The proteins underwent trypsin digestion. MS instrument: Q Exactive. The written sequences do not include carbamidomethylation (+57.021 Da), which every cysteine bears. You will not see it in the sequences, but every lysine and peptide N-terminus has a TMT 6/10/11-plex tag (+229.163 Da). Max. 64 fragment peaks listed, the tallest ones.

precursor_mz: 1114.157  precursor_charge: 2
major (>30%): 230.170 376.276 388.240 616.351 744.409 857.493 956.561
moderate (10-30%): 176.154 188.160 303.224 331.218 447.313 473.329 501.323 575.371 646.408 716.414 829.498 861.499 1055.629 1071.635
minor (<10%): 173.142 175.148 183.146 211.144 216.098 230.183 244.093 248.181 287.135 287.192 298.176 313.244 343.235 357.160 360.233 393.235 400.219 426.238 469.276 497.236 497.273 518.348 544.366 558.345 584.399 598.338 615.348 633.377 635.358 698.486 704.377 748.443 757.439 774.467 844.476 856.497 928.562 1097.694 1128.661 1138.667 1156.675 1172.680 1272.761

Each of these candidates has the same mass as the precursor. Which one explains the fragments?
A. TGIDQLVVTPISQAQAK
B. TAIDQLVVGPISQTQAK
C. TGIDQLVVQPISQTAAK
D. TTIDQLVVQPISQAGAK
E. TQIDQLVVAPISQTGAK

A. Match counts for b and y ions: 17 for A, 4 for B, 12 for C, 5 for D and 3 for E.

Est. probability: 99%
Annotation:
y1	376.276
y2	447.313
y3	575.371
y4	646.408
y5	774.467
y6	861.499
y8	1071.635
y9	1172.680
b1	331.218
b2	388.240
b3	501.323
b4	616.351
b5	744.409
b6	857.493
b7	956.561
b8	1055.629
b9	1156.675
y3-NH3	558.345
y5-NH3	757.439
y6-NH3	844.476
b4-H2O	598.338
b9-H2O	1138.667
a1	303.224
a3	473.329
a5	716.414
a6	829.498
a7	928.562
internal PI	211.144
internal SQ	216.098
internal DQ	244.093
internal SQA	287.135
internal VTP	298.176
internal ISQA	400.219
internal PISQ	426.238
internal PISQA	497.273
cleaved tag	230.170